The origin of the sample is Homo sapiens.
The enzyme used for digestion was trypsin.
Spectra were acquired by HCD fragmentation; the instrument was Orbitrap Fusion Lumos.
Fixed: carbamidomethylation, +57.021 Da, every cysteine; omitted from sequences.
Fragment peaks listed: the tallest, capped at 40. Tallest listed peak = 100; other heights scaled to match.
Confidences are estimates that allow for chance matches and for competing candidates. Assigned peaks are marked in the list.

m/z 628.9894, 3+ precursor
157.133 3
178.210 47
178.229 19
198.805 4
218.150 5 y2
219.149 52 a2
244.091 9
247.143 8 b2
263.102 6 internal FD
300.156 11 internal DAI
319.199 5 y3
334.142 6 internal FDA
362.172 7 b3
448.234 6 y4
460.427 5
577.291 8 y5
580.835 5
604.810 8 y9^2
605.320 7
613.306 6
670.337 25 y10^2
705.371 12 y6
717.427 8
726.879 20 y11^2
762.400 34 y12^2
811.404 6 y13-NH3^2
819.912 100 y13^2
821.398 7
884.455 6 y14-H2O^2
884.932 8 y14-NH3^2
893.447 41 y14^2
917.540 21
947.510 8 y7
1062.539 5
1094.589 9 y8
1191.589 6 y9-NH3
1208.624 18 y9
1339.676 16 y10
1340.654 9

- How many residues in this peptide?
  The peptide has 15 residues.

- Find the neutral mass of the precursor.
  Subtract 1.00728 from the m/z and multiply the result by 3: 1883.946 Da.

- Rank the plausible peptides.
  VFDAIMNFK(gg)KEETAK, 0.95

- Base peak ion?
  The m/z 819.912 peak is y13^2, meaning the last 13 residues (DAIMNFKKEETAK), charge 2+.

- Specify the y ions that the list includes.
  y2, y3, y4, y5, y6, y7, y8, y9, y10, y11, y12, y13 and y14.